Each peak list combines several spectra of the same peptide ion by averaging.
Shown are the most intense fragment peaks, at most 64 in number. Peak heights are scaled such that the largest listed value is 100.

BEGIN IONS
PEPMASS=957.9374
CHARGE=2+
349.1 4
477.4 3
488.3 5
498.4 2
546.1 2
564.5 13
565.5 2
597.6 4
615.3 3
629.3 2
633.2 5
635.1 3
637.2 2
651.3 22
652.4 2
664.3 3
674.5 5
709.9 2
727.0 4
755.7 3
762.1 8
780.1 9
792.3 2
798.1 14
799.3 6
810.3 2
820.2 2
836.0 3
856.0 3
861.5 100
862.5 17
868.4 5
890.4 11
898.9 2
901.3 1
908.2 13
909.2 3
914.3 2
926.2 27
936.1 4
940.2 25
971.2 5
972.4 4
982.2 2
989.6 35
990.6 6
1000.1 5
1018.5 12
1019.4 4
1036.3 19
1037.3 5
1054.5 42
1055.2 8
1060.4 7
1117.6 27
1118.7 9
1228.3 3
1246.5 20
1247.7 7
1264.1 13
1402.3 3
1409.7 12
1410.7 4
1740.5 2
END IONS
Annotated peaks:
349.1 → y3 +SSR
477.4 → y4 +Q
564.5 → y5 +S
861.5 → y8 +PLS
989.6 → y9 +Q
1060.4 → y10 +A
1117.6 → y11 +G
1409.7 → y13 +YE
798.1 → b7
926.2 → b9 +GA
1054.5 → b10 +Q
633.2 → y6-18
488.3 → b5-18
780.1 → b7-18
908.2 → b9-18
1036.3 → b10-18
651.3 → y6 or b6-18
1246.5 → y12 or b12-18
565.5 → y5 13C
862.5 → y8 13C
909.2 → b9-18 13C
990.6 → y9 13C
1118.7 → y11 13C
First choice: DTTSTYEGAQPLSSQSSR
Confidence in the match: almost certain, 99%
PTMs: none
Intensity explained: 68%
From protein: Protein lsd90 (lsd90, A9ZLL8)
Protein's organism: Schizosaccharomyces pombe

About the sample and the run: The analysed material came from Schizosaccharomyces pombe. The method of fragmentation was CID. MS2 resolution: low (0.5 m/z tolerance).